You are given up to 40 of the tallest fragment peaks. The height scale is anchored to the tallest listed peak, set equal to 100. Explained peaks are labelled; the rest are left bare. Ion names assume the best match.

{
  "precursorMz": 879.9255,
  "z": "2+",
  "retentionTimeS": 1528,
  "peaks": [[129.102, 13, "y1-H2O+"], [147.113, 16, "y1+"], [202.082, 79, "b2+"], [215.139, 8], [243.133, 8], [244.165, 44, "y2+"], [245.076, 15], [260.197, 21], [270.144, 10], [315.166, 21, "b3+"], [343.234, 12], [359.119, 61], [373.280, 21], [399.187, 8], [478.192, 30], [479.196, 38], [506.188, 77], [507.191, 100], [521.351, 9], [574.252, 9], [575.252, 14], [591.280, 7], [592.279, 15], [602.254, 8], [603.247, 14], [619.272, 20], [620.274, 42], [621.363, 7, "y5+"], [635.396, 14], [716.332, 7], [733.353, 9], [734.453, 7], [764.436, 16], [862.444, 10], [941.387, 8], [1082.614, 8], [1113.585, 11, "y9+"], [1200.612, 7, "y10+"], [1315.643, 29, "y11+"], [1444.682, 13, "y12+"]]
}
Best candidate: SNLEN[Deamidated]STYDLYTIPK
Chance of being right: 99%
Competing matches: none
Modifications: deamidation on N5
Formula: C78H119N17O29
Precursor error: +0.3 ppm
Cleavages seen: 8 of 14
From protein: Coatomer subunit alpha (COPA, P53621)
Species: Homo sapiens
Measured neutral mass: 1757.836 Da
Order taken from the database: S1-N2, T7-L10, Y11-I13

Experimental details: Organism(s): Homo sapiens. Fragmentation used: HCD.